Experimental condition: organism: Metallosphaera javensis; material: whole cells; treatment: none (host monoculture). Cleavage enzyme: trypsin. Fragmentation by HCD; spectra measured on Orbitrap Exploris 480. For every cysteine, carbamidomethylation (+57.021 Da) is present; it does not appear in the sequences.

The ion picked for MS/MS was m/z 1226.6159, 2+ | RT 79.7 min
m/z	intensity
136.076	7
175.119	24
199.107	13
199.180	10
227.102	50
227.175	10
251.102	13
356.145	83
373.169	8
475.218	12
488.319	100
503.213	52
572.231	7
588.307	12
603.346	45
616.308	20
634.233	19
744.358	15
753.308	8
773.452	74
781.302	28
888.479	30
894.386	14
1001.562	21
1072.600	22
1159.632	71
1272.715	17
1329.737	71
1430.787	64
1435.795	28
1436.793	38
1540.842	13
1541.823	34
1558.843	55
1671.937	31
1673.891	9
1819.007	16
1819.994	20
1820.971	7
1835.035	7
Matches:
- DYPEEFIQTGISAIDGLN(deam)SLLR (99%)
Cleavages seen: 14 of 21
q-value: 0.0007
Precursor neutral mass: 2451.217 Da
Order not shown by the fragments: D1-E5, G16-L17, S19-L21
Marked peaks: 136.076 (imm. Y), 175.119 (y(1)), 199.107 (internal-PE-CO), 199.180 (internal-LL-CO), 227.102 (internal-PE), 227.175 (internal-LL), 251.102 (a(2)), 356.145 (internal-PEE), 373.169 (internal-GLN(deam)S), 488.319 (y(4)), 503.213 (internal-PEEF), 603.346 (y(5)), 634.233 (b(5)), 744.358 (internal-PEEFIQ), 753.308 (a(6)), 773.452 (y(7)), 781.302 (b(6)), 888.479 (y(8)), 894.386 (b(7)), 1001.562 (y(9)), 1072.600 (y(10)), 1159.632 (y(11)), 1272.715 (y(12)), 1329.737 (y(13)), 1430.787 (y(14)), 1540.842 (y(15)-H2O), 1541.823 (y(15)-NH3), 1558.843 (y(15)), 1671.937 (y(16)), 1819.007 (y(17))